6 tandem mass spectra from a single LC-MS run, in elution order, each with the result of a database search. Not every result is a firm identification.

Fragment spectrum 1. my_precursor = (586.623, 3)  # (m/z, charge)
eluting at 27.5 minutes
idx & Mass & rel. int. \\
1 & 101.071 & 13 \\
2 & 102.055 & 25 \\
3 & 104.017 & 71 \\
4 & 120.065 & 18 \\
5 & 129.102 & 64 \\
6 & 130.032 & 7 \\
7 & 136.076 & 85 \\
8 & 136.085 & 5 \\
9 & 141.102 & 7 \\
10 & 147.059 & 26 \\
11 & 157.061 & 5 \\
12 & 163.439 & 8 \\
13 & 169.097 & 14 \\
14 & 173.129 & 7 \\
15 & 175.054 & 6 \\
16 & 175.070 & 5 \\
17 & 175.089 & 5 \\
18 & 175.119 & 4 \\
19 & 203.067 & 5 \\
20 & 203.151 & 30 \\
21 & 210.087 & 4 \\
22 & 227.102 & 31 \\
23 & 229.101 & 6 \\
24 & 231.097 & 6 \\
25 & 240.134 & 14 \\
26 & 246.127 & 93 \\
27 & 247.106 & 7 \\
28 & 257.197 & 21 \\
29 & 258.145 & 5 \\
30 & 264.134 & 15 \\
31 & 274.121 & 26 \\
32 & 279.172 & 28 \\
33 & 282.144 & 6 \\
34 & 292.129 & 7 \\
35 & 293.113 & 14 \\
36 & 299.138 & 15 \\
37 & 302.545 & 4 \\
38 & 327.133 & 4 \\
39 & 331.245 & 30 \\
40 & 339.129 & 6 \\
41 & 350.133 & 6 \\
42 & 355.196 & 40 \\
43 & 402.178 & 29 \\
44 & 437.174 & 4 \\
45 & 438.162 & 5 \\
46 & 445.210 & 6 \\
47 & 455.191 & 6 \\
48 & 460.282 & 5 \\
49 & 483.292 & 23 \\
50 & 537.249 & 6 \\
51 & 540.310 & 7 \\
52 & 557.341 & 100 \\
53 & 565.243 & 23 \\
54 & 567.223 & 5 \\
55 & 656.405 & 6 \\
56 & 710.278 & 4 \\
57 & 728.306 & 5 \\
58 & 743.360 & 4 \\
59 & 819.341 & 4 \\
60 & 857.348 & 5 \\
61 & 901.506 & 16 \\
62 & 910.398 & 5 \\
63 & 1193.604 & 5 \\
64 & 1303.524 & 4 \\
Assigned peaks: immonium Q (101.071), immonium E (102.055), y1-H2O (129.102), immonium Y (136.076), a1 (147.059), a2 (246.127), b2 (274.121), y4++ (279.172), YEG internal (350.133), b3 (402.178), QYY internal (455.191), y3 (460.282), a4 (537.249), y4-NH3 (540.310), b4 (565.243), y5 (656.405), b5 (728.306), b6 (857.348), y8 (901.506), y10 (1193.604)
Sequence: C[+71.0371]VQYYEGSTVPEK[+56.0262]K
Assignment confidence: low, 40%
Alternatives: -

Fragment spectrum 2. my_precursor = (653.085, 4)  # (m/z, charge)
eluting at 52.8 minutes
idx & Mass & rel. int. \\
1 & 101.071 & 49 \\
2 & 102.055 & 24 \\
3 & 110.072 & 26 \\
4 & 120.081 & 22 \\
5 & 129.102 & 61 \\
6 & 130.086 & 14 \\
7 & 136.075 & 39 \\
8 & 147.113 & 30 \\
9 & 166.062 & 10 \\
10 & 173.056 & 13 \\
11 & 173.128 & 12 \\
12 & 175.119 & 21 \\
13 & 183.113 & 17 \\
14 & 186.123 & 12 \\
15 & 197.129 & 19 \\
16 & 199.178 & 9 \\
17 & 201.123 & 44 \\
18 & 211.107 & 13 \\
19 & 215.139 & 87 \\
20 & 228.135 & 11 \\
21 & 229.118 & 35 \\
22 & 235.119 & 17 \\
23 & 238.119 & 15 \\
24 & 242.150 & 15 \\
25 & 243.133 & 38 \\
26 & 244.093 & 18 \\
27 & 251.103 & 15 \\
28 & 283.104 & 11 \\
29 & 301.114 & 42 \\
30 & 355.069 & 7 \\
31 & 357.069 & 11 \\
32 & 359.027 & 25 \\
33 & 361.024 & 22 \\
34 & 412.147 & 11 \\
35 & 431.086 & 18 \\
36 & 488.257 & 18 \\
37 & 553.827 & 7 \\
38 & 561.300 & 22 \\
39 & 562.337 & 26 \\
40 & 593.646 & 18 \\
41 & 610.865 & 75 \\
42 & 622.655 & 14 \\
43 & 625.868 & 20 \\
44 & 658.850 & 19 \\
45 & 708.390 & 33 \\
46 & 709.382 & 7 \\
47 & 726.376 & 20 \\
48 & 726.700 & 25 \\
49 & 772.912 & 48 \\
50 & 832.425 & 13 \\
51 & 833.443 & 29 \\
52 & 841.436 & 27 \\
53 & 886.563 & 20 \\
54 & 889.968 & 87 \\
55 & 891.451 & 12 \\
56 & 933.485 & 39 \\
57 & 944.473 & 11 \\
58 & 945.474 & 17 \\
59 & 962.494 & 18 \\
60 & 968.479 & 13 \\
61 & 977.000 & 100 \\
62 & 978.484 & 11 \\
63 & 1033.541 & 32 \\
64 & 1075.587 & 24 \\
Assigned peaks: immonium Q (101.071), immonium E (102.055), immonium H (110.072), immonium Y (136.075), GD internal (173.056), IS-CO internal (173.128), y1 (175.119), IS-H2O internal (183.113), IS internal (201.123), EV-H2O internal (211.107), a2 (215.139), EV internal (229.118), PH internal (235.119), QI internal (242.150), b2 (243.133), DQ internal (244.093), GDQ internal (301.114), y7++ (488.257), y13+++ (561.300), y14+++ (593.646), y15+++ (622.655), y10++ (658.850), y11++ (708.390), y12++ (772.912), y21+++ (832.425), y13++ (841.436), y14++ (889.968), y15++ (933.485), y16-NH3++ (968.479), y16++ (977.000), y17++ (1033.541)
Sequence: LEGDQISSPHEVLVEYQQRPQR picked at isotope +1
Assignment confidence: very high, 98%
Alternatives: -
Elemental formula: C112H178N34O38; Matched intensity: 61%; Cleavages seen: 12 of 21

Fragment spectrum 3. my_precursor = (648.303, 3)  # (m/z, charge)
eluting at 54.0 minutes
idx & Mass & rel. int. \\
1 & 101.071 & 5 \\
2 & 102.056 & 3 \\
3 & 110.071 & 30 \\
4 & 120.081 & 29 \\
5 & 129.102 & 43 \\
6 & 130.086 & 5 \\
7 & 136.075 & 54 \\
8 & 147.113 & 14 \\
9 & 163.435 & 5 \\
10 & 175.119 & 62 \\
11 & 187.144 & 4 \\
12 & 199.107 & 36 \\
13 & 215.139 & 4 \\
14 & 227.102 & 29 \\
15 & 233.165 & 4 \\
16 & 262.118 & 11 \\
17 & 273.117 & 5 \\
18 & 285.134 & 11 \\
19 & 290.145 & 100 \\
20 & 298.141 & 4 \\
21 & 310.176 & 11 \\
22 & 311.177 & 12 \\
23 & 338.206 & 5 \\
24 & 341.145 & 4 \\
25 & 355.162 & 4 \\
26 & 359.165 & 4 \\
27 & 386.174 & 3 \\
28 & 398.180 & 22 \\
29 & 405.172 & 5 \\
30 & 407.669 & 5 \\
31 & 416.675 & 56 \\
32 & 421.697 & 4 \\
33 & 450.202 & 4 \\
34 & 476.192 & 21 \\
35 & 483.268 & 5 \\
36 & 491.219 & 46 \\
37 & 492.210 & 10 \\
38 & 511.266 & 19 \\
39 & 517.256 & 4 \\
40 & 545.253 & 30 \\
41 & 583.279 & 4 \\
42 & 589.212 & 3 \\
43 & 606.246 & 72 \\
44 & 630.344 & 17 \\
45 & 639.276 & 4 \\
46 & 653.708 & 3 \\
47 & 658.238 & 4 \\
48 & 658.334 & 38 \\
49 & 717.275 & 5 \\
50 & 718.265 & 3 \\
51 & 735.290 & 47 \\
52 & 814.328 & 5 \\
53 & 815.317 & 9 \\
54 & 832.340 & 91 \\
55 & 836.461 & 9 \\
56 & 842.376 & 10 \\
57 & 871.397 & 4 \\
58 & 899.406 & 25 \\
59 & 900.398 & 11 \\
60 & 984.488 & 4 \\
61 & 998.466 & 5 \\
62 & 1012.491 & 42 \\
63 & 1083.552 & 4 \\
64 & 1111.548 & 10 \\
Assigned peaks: immonium E (102.056), immonium H (110.071), immonium F (120.081), immonium Y (136.075), y1 (175.119), PE-CO internal (199.107), PE internal (227.102), y2-NH3 (273.117), HF internal (285.134), y2 (290.145), PEA internal (298.141), PEN internal (341.145), PEAG internal (355.162), PYH internal (398.180), y3 (405.172), y7-H2O++ (407.669), y7++ (416.675), a4 (483.268), b4 (511.266), PYHF internal (545.253), y5 (606.246), b5 (658.334), y6-H2O (717.275), y6-NH3 (718.265), y6 (735.290), y7-H2O (814.328), y7-NH3 (815.317), y7 (832.340), a9 (984.488), b9 (1012.491), b10 (1111.548)
Sequence: IPYHFPEAGVPENSN(deam)DR
Assignment confidence: high, 95%
Alternatives: -
Elemental formula: C86H123N23O29; Matched intensity: 72%; Cleavages seen: 9 of 16

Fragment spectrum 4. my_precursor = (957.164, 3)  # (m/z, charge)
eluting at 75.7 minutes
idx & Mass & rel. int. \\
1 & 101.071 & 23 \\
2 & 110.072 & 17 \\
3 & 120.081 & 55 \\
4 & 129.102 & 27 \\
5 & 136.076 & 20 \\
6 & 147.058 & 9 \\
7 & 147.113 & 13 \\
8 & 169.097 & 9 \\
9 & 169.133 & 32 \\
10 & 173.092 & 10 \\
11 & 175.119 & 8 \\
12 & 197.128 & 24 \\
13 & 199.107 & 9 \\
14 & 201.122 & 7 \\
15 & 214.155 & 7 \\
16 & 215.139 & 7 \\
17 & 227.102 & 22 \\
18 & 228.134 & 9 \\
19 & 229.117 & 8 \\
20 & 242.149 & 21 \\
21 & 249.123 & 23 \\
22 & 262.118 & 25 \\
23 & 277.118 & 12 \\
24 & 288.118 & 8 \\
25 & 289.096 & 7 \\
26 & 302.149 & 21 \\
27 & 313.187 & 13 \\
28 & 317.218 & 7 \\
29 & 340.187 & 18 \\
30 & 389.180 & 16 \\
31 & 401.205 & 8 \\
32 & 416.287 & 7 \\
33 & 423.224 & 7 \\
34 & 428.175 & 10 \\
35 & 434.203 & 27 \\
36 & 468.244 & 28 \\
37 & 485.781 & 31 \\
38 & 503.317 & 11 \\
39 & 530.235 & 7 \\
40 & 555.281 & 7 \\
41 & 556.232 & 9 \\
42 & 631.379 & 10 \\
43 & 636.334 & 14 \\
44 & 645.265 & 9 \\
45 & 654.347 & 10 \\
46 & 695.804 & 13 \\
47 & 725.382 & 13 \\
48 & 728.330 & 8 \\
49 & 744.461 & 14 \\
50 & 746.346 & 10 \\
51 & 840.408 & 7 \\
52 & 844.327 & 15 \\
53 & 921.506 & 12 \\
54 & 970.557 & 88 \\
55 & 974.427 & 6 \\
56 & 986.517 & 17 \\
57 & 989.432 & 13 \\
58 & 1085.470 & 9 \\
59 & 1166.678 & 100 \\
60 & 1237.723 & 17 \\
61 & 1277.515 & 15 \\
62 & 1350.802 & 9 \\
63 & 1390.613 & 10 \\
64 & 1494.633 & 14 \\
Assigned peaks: immonium Q (101.071), immonium F (120.081), y1-H2O (129.102), y1 (147.113), AP internal (169.097), PV-CO internal (169.133), b2 (173.092), PV internal (197.128), PE-CO internal (199.107), IQ-CO internal (214.155), PE internal (227.102), NI internal (228.134), IQ internal (242.149), TF internal (249.123), FN internal (262.118), C[+71.0371]N internal (289.096), b3-H2O (302.149), QLA internal (313.187), y3 (317.218), PEI internal (340.187), y4 (416.287), PVPE internal (423.224), PSQD internal (428.175), b4 (434.203), PEIQ internal (468.244), y9++ (485.781), y5 (503.317), QC[+71.0371]NI internal (530.235), PEIQS internal (555.281), PSQDQ internal (556.232), y6 (631.379), PEIQSV internal (654.347), b7-H2O (728.330), y7 (744.461), b7 (746.346), y9 (970.557), b9 (989.432), y11 (1166.678), y12 (1237.723), b11 (1277.515), y13 (1350.802), b12 (1390.613)
Sequence: ATFNPSQDQC[+71.0371]NIQLAPVPEIQSVAVK picked at isotope +1
Assignment confidence: high, 90%
Alternatives: -

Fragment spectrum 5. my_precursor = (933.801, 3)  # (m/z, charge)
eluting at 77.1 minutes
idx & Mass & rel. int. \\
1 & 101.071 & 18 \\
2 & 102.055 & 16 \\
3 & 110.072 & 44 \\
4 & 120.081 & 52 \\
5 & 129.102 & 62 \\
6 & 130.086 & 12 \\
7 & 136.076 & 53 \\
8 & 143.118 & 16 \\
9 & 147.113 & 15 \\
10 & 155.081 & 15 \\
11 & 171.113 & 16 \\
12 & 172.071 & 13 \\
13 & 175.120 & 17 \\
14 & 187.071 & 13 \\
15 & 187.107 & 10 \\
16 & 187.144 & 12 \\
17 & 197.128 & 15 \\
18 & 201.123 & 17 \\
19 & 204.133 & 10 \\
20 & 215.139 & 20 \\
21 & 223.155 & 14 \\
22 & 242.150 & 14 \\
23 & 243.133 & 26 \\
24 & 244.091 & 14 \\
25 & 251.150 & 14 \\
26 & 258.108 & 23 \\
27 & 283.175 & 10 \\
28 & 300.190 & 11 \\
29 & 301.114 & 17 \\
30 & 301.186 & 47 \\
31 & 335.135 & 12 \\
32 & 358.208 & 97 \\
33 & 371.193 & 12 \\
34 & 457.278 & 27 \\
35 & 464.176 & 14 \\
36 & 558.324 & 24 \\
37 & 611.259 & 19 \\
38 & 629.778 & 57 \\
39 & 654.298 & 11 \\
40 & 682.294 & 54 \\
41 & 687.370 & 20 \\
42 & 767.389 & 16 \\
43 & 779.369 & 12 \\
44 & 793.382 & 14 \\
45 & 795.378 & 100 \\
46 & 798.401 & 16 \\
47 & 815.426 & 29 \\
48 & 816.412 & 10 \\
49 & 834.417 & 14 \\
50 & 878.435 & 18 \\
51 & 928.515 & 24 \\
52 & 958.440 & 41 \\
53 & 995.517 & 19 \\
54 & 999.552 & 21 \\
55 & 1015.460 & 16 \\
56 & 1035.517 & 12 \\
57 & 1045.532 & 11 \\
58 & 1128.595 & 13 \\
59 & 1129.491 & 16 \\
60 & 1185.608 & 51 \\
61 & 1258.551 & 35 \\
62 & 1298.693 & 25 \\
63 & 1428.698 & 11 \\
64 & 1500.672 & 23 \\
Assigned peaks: immonium Q (101.071), immonium E (102.055), immonium H (110.072), y1-H2O (129.102), y1-NH3 (130.086), immonium Y (136.076), IG-CO internal (143.118), y1 (147.113), GP internal (155.081), IG internal (171.113), GN internal (172.071), GE internal (187.071), y2-NH3 (187.107), TV internal (201.123), y2 (204.133), EL-CO internal (215.139), a2 (223.155), LQ internal (242.150), EL internal (243.133), NE internal (244.091), b2 (251.150), QE internal (258.108), y3-H2O (283.175), GNE internal (301.114), y3 (301.186), YGN internal (335.135), y4 (358.208), LQE internal (371.193), y5 (457.278), YGNE internal (464.176), y6 (558.324), b5 (611.259), b11++ (629.778), a6 (654.298), b6 (682.294), y7 (687.370), a7 (767.389), b7 (795.378), y8-NH3 (798.401), y8 (815.426), y9 (928.515), b8 (958.440), y10 (999.552), b9 (1015.460), y11 (1128.595), b10 (1129.491), y12 (1185.608), b11 (1258.551), y13 (1298.693), b13 (1500.672)
Sequence: HIDC[+71.0371]AAIYGNELEIGEALQETVGPGK picked at isotope +1
Assignment confidence: high, 90%
Alternatives: -

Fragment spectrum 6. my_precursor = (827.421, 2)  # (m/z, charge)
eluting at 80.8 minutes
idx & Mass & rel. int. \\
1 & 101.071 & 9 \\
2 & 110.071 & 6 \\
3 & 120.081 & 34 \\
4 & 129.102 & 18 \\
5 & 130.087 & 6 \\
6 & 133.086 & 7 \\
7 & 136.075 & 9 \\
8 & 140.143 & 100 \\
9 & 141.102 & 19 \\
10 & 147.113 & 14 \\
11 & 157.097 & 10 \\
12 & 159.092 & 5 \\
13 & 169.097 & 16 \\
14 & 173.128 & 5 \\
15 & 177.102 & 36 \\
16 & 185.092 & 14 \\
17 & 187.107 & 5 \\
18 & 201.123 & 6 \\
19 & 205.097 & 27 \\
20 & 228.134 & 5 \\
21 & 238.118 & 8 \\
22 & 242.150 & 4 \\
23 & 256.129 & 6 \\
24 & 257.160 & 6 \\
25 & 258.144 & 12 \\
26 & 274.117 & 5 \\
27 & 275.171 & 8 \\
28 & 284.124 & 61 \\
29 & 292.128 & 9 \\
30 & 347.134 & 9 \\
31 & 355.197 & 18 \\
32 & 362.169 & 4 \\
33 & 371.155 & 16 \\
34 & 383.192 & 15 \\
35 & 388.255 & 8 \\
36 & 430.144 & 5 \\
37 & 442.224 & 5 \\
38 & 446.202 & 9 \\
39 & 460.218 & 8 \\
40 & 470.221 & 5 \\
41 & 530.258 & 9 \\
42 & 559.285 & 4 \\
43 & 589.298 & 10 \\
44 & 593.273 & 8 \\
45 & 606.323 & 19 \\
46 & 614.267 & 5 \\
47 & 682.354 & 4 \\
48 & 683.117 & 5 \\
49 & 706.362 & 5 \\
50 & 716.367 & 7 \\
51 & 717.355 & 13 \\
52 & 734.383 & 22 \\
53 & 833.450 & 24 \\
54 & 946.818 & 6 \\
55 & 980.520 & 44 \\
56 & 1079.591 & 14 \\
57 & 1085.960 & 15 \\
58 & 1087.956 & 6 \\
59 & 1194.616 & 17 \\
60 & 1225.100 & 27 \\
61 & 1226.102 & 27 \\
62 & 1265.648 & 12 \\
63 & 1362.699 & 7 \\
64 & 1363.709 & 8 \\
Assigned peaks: immonium Q (101.071), immonium F (120.081), y1-H2O (129.102), y1-NH3 (130.087), PA-CO internal (141.102), y1 (147.113), SP-CO internal (157.097), immonium W (159.092), PA internal (169.097), a2 (177.102), SP internal (185.092), b2 (205.097), VQ internal (228.134), SPA-H2O internal (238.118), LQ internal (242.150), SPA internal (256.129), y2-H2O (257.160), y2-NH3 (258.144), b3-H2O (274.117), y2 (275.171), PAD internal (284.124), b3 (292.128), QW(diox) internal (347.134), DVF internal (362.169), SPAD internal (371.155), PADV internal (383.192), y3 (388.255), VQW(diox) internal (446.202), b5 (460.218), PADVF internal (530.258), VQW(diox)L internal (559.285), y4-NH3 (589.298), FVQW(diox) internal (593.273), y4 (606.323), y12-H2O++ (716.367), y5-NH3 (717.355), y5 (734.383), y6 (833.450), y7 (980.520), y8 (1079.591), y9 (1194.616), y10 (1265.648), y11 (1362.699), y11 isotope (1363.709)
Sequence: GFSPADVFVQW(diox)LQK
Assignment confidence: high, 90%
Alternatives: -
Elemental formula: C78H112N18O22; Matched intensity: 70%; Cleavages seen: 12 of 13

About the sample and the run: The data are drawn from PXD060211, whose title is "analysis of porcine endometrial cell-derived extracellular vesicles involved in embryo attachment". Origin (species): Sus scrofa domesticus. Recorded for this sample: strain: primary endometrial cells; material: extracellular vesicles from cell culture medium; medium: DMEM without fetal bovine serum. Digestion of the proteins employed trypsin. Instrument for these spectra: Q Exactive.